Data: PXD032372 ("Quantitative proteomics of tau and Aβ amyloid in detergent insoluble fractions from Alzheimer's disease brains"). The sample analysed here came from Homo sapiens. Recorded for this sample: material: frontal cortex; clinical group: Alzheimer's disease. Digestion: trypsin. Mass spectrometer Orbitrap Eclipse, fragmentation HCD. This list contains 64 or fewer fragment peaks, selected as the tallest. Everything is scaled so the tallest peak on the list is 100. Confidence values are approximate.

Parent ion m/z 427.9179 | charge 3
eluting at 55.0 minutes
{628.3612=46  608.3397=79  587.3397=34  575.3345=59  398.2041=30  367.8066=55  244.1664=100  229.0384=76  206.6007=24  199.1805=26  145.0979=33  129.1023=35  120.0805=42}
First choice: KPGDPLVISDIK, probability 90%
Mods: none | Monoisotopic mass: 1280.7340 Da | Precursor error: -1.7 ppm | Matched intensity: 32% | Bond coverage: 3 of 11 | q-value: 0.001 | Protein match: Glutamate receptor-interacting protein 1 (GRIP1, Q9Y3R0) | Position in protein: 595-606 | Order not shown by the fragments: K1-D4, P5-L6, I8-K12
Assigned peaks: 608.3397 = b6 | 575.3345 = y5 | 129.1023 = y1-H2O | 398.2041 = b4